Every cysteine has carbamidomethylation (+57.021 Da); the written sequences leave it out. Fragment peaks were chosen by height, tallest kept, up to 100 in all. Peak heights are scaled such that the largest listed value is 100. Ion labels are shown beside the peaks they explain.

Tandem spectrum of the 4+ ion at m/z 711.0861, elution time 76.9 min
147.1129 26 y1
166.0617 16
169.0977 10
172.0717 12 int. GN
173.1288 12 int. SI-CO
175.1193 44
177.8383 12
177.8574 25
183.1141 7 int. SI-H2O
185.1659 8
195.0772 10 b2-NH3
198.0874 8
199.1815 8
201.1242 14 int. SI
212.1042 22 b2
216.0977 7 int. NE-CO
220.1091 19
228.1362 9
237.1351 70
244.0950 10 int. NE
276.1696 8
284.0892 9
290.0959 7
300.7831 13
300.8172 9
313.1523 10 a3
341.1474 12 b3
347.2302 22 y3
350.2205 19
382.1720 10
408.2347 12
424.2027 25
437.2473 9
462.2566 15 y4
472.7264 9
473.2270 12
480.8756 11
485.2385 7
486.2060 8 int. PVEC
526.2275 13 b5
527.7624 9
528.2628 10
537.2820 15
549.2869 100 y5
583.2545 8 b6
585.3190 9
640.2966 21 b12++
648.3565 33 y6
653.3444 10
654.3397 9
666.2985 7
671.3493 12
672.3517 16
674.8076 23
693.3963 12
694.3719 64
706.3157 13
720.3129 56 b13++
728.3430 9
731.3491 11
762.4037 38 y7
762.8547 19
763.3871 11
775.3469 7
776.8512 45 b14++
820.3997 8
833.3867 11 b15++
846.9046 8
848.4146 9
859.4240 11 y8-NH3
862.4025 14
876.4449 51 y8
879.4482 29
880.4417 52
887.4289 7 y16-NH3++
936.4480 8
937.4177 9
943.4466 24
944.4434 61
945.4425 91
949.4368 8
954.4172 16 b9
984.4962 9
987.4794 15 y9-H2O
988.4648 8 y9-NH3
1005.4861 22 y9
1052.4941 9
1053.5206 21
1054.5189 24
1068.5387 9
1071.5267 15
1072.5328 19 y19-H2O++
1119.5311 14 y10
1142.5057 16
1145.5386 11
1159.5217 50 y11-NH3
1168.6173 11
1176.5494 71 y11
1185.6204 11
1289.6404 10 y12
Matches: {"NPEGQGPHHPVECLIGNENNVSDSIK": "very strong, 99%"}
Mods: only the fixed ones | Chemical formula: C118H185N37O43S | Calculated monoisotopic mass: 2840.3148 Da | Error: +0.2 ppm | Share of listed intensity explained: 42% | Bonds covered: 18 of 25 | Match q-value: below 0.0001 | Precursor neutral mass: 2840.315 Da | Order not fixed by the main ion series: N1-P2, G4-Q5, P7-H9, P10-E12, S24-I25

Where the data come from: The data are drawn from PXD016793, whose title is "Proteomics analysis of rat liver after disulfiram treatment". The sample was obtained from Rattus norvegicus. Experimental condition: strain: Sprague-Dawley; material: liver; treatment: none (standard diet alone); dose: 0 mg/kg body weight; medium: standard diet; time: 12 weeks. Digest: trypsin. Instrument: Q Exactive, HCD.